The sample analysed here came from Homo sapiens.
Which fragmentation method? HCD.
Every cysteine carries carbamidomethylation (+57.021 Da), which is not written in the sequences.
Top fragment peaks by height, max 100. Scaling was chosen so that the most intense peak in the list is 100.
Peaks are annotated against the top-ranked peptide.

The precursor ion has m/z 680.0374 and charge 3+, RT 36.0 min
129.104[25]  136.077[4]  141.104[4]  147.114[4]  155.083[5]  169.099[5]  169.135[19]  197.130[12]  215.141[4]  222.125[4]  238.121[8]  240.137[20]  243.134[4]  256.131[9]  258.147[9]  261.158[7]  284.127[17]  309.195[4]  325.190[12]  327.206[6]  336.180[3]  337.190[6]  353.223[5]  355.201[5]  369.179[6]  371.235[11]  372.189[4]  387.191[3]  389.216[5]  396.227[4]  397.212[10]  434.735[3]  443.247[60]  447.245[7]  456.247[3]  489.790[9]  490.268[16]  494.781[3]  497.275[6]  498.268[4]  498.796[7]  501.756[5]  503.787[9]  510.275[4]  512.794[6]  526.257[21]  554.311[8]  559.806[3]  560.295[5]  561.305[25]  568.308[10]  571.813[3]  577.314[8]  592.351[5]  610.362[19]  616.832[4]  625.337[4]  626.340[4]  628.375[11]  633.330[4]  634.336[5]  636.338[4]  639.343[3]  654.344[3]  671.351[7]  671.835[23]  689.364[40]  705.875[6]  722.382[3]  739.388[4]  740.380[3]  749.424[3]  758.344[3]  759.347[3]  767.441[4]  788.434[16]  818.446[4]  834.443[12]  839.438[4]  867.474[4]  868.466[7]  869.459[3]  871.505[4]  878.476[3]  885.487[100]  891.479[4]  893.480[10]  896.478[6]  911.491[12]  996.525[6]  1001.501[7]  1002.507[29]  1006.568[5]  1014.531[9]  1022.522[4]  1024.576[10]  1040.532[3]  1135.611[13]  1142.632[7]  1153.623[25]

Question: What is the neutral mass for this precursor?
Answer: 2037.090 Da, which is the difference m/z − 1.00728 multiplied by 3.

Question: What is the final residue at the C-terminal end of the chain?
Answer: It is lysine (K).

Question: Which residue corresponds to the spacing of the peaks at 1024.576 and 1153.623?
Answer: Here the gap is 129.047, a match for glutamate (E) with its residue mass of 129.043.

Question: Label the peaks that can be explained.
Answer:
| m/z | ion |
|---|---|
| 147.114 | y1 |
| 261.158 | y2 |
| 389.216 | y3 |
| 490.268 | y4 |
| 561.305 | y5 |
| 689.364 | y6 |
| 788.434 | y7 |
| 885.487 | y8 |
| 443.247 | y8++ |
| 1014.531 | y9 |
| 705.875 | y13++ |
| 258.147 | b2 |
| 387.191 | b3 |
| 628.375 | b5 |
| 911.491 | b8 |
| 456.247 | b8++ |
| 1024.576 | b9 |
| 512.794 | b9++ |
| 1153.623 | b10 |
| 577.314 | b10++ |
| 129.104 | y1-H2O |
| 372.189 | y3-NH3 |
| 671.351 | y6-H2O |
| 336.180 | y6-H2O++ |
| 867.474 | y8-H2O |
| 868.466 | y8-NH3 |
| 434.735 | y8-NH3++ |
| 996.525 | y9-H2O |
| 240.137 | b2-H2O |
| 369.179 | b3-H2O |
| 497.275 | b4-H2O |
| 610.362 | b5-H2O |
| 893.480 | b8-H2O |
| 447.245 | b8-H2O++ |
| 1006.568 | b9-H2O |
| 503.787 | b9-H2O++ |
| 1135.611 | b10-H2O |
| 568.308 | b10-H2O++ |
| 616.832 | b11-H2O++ |
| 155.083 | int(PG) |
| 169.135 | int(PV-CO) |
| 197.130 | int(PV) |
| 284.127 | int(PGE) |
| 325.190 | int(PVQ) |
| 353.223 | int(EKL-H2O) |
| 371.235 | int(EKL) |
| 396.227 | int(PVQA) |
| 397.212 | int(LPGE) |
| 526.257 | int(PGELE) |
| 625.337 | int(PVQATQ) |

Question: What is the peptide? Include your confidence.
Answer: EKEKLPGELEPVQATQNK - 0.99

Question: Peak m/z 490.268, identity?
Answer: Ion: y4. m/z: 490.268. Corresponds to the last 4 residues (TQNK), charge 1+.